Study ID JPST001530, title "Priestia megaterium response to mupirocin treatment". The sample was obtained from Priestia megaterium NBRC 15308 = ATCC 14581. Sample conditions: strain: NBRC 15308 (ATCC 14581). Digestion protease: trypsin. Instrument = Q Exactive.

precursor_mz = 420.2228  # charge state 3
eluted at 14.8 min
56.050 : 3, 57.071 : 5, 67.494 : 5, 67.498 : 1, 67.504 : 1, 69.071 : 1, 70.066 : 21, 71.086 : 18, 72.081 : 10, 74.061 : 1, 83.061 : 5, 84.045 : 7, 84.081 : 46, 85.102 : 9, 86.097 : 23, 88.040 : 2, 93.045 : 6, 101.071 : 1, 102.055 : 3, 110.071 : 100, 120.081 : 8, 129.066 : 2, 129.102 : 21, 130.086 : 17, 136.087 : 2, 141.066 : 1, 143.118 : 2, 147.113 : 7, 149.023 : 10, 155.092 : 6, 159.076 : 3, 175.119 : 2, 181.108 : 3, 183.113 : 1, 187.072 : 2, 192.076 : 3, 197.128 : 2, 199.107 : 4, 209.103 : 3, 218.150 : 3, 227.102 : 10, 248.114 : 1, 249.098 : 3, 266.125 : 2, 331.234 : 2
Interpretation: HQIDAHPEIAK
Assignment confidence: 85%
Alternatives: -
Modifications: none | Monoisotopic mass: 1257.6466 Da | Mass error: -0.0 ppm | Bonds covered: 4 of 10 | Protein match: Polysaccharide deacetylase family protein (BG04_4289, A0A0B6AP27) | Location: 126-136 | Species: Priestia megaterium | Measured neutral mass: 1257.647 Da
Fragment annotation: 70.066 is imm P, 74.061 is y1^2, 84.045 is imm E-18, 84.081 is imm K-17, 86.097 is imm L/I, 88.040 is imm D, 101.071 is imm Q, 102.055 is imm E, 110.071 is imm H, 129.102 is y1-18, 130.086 is y1-17, 147.113 is y1, 159.076 is DA-28 internal, 181.108 is AH-28 internal, 187.072 is DA internal, 199.107 is PE-28 internal, 209.103 is AH internal, 218.150 is y2, 227.102 is PE internal, 248.114 is b2-18, 249.098 is b2-17, 266.125 is b2, 331.234 is y3